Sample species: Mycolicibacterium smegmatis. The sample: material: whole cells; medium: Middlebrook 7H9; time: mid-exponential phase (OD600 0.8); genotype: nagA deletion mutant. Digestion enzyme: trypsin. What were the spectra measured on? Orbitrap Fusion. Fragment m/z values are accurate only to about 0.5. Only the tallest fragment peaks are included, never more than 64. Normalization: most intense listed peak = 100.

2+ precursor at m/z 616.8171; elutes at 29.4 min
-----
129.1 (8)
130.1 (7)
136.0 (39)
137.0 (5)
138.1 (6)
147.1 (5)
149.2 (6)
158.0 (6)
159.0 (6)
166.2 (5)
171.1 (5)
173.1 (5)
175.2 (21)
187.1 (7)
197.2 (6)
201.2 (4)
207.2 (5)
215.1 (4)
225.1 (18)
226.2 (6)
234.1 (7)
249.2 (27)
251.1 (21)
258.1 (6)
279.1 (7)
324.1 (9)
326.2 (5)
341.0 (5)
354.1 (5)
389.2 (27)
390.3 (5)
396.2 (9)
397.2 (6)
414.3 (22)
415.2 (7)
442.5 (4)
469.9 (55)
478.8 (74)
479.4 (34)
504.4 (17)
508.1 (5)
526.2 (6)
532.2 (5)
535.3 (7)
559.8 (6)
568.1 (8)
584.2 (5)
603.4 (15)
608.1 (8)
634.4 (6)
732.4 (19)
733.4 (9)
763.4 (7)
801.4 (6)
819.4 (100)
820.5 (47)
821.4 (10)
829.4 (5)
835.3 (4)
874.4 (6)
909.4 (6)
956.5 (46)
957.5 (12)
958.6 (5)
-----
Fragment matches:
ion	m/z
y1	175.2
y3	389.2
y4	504.4
y5	603.4
y6	732.4
y7	819.4
y8	956.5
y8++	478.8
b3	414.3
y7-H2O	801.4
y8-H2O++	469.9
b3-H2O	396.2
a2	249.2
y3 13C	390.3
b3 13C	415.2
y6 13C	733.4
y7 13C	820.5
y8 13C	957.5
Hits:
1. YLHSEVDTLR 0.99
Theoretical neutral mass: 1231.6197 Da; Bond coverage: 7 of 9; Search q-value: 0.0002; Protein: UvrABC system protein B (uvrB, A0QYX0); Residues: 514-523; Organism: Mycolicibacterium smegmatis; Observed mass: 1231.620 Da; Order not shown by the fragments: Y1-L2, T8-L9